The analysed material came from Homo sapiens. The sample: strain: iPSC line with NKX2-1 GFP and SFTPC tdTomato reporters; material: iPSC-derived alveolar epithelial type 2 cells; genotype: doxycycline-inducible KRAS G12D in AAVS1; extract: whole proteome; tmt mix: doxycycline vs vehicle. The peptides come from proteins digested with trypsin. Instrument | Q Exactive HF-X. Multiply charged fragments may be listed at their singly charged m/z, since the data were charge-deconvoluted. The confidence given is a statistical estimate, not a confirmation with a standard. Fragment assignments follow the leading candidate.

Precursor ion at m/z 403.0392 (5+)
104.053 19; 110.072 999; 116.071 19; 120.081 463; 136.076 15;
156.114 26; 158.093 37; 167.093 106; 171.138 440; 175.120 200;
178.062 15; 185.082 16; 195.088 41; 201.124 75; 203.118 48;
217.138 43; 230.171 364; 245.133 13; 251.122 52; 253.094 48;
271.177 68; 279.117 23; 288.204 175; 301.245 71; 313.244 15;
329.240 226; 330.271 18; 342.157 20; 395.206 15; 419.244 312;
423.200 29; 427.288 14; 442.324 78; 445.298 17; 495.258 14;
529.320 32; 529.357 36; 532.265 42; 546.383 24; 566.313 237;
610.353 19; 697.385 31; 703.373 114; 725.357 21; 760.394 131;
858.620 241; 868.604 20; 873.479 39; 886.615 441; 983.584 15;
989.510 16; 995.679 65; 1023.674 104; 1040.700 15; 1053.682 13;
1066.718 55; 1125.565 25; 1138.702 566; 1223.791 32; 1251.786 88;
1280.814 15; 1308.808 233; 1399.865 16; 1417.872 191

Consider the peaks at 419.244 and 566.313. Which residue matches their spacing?
The residue mass of phenylalanine (F) is 147.068, which matches the gap of 147.069.

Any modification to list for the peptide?
Yes. Mods: a TMT 6/10/11-plex tag on the N-terminus and a TMT 6/10/11-plex tag on K4.

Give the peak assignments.
110.072 → imm(H)
1138.702 → b6
120.081 → imm(F)
886.615 → b4
230.171 → tag ion
419.244 → y3
858.620 → a4
566.313 → y4
1308.808 → b8
329.240 → b1
175.120 → y1
288.204 → y2
760.394 → y6
703.373 → y5
167.093 → internal-GH-CO
1023.674 → b5
1251.786 → b7
442.324 → b2
201.124 → internal-IS
301.245 → a1
271.177 → y2-NH3
995.679 → a5
251.122 → internal-FM-CO
253.094 → internal-HD
217.138 → internal-ML-CO
195.088 → internal-GH
873.479 → y7
158.093 → y1-NH3
529.357 → b3
1223.791 → a7
697.385 → internal-SK[TMT6plex]HD
423.200 → internal-HDLG
1125.565 → y9
279.117 → internal-FM
342.157 → internal-GHF
868.604 → b4-H2O
104.053 → imm(M)
610.353 → internal-K[TMT6plex]HD
445.298 → internal-SK[TMT6plex]
1280.814 → a8
427.288 → internal-SK[TMT6plex]-H2O
245.133 → internal-ML

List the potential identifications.
1) [TMT6plex]-VISK[TMT6plex]HDLGHFMLR (high)